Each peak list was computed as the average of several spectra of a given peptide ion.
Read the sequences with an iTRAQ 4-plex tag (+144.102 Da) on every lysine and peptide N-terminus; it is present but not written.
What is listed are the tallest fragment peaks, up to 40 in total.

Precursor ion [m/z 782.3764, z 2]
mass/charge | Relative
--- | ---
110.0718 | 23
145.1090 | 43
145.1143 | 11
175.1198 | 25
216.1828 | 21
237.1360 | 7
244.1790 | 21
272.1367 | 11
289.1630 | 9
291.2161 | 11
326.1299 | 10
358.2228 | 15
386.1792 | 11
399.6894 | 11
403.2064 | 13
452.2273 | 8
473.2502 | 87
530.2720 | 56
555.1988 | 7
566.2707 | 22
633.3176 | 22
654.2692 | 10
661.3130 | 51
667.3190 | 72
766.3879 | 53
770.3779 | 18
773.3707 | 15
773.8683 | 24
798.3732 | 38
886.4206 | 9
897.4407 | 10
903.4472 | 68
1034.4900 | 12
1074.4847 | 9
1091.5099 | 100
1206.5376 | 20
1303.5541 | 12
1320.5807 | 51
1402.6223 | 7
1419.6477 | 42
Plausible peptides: {"VNDGMHVTYNNR": 0.99}
Calculated mass: 1562.7382 Da
Ion assignments:
| m/z | ion |
|---|---|
| 110.0718 | H immonium |
| 145.1090 | cleaved tag |
| 175.1198 | y1 |
| 216.1828 | a1 |
| 237.1360 | int(HV) |
| 244.1790 | b1 |
| 272.1367 | y2-NH3 |
| 289.1630 | y2 |
| 326.1299 | int(GMH) |
| 358.2228 | b2 |
| 386.1792 | y3-NH3 |
| 399.6894 | b6²⁺ |
| 403.2064 | y3 |
| 452.2273 | y7²⁺ |
| 473.2502 | b3 |
| 530.2720 | b4 |
| 566.2707 | y4 |
| 633.3176 | a5 |
| 661.3130 | b5 |
| 667.3190 | y5 |
| 766.3879 | y6 |
| 770.3779 | a6 |
| 773.3707 | precursor-H2O²⁺ |
| 773.8683 | precursor-NH3²⁺ |
| 798.3732 | b6 |
| 886.4206 | y7-NH3 |
| 897.4407 | b7 |
| 903.4472 | y7 |
| 1034.4900 | y8 |
| 1074.4847 | y9-NH3 |
| 1091.5099 | y9 |
| 1206.5376 | y10 |
| 1303.5541 | y11-NH3 |
| 1320.5807 | y11 |

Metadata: Derived from Plasmodium falciparum. Fragmentation = HCD.